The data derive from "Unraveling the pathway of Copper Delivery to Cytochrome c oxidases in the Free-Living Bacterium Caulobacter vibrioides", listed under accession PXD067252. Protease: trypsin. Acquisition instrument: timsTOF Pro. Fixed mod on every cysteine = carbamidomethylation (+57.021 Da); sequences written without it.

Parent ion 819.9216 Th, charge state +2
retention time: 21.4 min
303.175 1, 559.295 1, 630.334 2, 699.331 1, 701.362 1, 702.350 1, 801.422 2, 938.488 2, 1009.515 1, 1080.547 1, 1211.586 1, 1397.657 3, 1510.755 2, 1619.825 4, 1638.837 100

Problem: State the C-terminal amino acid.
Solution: It is arginine (R).

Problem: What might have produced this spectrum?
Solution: KLGEMAAHVQAAEQR (99%)

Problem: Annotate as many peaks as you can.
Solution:
y2	303.175
b5	559.295
b6	630.334
y13^2	699.331
b7	701.362
y6	702.350
y7	801.422
y8	938.488
y9	1009.515
y10	1080.547
y11	1211.586
y13	1397.657
y14	1510.755
prec	1638.837

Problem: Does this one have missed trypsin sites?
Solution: 1 skipped, after K1.

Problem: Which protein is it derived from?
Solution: Localization factor PodJL (podJ, B8GXA0), residues 302 to 316.

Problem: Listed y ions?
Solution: y2, y6, y7, y8, y9, y10, y11, y13 and y14.